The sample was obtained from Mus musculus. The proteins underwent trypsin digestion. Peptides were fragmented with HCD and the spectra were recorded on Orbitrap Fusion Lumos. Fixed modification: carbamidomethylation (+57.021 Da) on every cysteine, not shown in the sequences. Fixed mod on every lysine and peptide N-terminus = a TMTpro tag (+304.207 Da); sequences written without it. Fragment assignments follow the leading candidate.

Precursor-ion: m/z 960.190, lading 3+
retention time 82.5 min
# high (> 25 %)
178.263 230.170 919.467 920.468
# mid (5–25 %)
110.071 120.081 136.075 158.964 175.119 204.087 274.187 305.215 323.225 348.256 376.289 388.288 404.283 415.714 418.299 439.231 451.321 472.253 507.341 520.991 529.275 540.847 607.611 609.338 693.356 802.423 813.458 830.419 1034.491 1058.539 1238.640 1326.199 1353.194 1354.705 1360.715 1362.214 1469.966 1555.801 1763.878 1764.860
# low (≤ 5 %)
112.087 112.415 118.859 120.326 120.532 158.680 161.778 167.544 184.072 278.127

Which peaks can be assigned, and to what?
175.119  y1 +R
439.231  y3 +TY
609.338  y5 +GL
919.467  y7 +YF
1034.491  y8 +D
404.283  b1 +V
693.356  b3 +CE
830.419  b4 +H
415.714  b4++
472.253  b5++ +L
529.275  b6++ +N
376.289  a1
802.423  a4
110.071  immonium H
112.087  immonium R-NH3
120.081  immonium F
136.075  immonium Y
305.215  whole tag
920.468  y7 isotope

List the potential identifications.
VCEHLNLLEKDYFGLTYR [99%]

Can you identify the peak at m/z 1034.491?
The signal at m/z 1034.491 corresponds to y8, namely the last 8 residues (DYFGLTYR), charge 1+.

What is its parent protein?
Band 4.1-like protein 3 (Epb41l3, Q9WV92), residues 147 to 164 (shared; other genes: 1).

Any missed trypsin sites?
1 found, after K10.